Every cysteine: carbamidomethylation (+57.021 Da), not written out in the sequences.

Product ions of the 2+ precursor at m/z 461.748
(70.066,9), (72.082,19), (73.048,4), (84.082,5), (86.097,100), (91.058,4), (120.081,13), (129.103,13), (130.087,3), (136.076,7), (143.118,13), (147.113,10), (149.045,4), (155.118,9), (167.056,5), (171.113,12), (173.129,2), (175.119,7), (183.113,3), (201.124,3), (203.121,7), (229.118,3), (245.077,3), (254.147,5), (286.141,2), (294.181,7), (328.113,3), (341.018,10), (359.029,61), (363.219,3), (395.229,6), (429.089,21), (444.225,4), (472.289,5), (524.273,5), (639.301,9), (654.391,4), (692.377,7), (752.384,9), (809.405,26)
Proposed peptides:
1) LGLDETFK: 0.99
Elemental formula: C42H67N9O14; Theoretical neutral mass: 921.4807 Da; Bonds covered: 7 of 7; From protein: Ribosomal protein L5 homologue (smu4331, Q2WEJ8); Precursor neutral mass: 921.481 Da
Annotated peaks:
84.08: imm(K-NH3)
86.10: imm(L/I)
120.08: imm(F)
129.10: y1-H2O
130.09: y1-NH3
143.12: a2
147.11: y1
171.11: b2
201.12: internal-LD-CO
229.12: internal-LD
245.08: internal-DE
286.14: internal-GLD
294.18: y2
395.23: y3
524.27: y4
639.30: y5
752.38: y6
809.41: y7

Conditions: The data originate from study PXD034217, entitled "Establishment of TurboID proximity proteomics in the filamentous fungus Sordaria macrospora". The sample under study is from Sordaria macrospora. The sample: material: mycelium; medium: Sordaria Westergaard's medium with 50 nM biotin and 40 mg/L arginine; time: 4 days growth; treatment: biotin boost 10 µM, 30 min; extract: biotin affinity purification (Strep-Tactin). Digested with trypsin. Acquisition instrument: Q Exactive HF. Charge deconvolution was applied to those fragments whose charge was readable.